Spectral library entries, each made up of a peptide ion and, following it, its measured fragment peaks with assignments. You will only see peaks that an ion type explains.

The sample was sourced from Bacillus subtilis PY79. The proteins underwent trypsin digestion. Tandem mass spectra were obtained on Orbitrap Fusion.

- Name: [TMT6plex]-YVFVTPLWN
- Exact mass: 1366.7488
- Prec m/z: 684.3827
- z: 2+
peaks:
120.081, 99 (imm(F))
159.092, 937 (imm(W))
230.171, 637 (cleaved tag)
302.115, 407 (y(2)-NH3)
319.141, 113 (y(2))
365.240, 83 (a(1))
393.235, 355 (b(1))
464.309, 93 (a(2))
492.304, 614 (b(2))
611.378, 115 (a(3))
639.374, 999 (b(3))
710.446, 113 (a(4))
738.442, 721 (b(4))
811.496, 71 (a(5))
821.480, 600 (b(5)-H2O)
839.490, 777 (b(5))
1049.628, 116 (b(7))
END
P(correct): 0.99

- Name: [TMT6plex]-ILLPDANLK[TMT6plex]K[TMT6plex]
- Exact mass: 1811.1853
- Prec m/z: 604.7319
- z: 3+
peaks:
230.171, 797 (cleaved tag)
315.261, 290 (a(1))
343.256, 373 (b(1))
376.277, 278 (y(1))
456.340, 462 (b(2))
569.425, 425 (b(3))
733.536, 96 (y(2))
781.505, 183 (b(5))
846.623, 105 (y(3))
1031.699, 652 (y(5))
1146.731, 72 (y(6))
1243.781, 999 (y(7))
1356.867, 147 (y(8))
1469.952, 173 (y(9))
1812.199, 844 (precursor)
END
P(correct): 0.99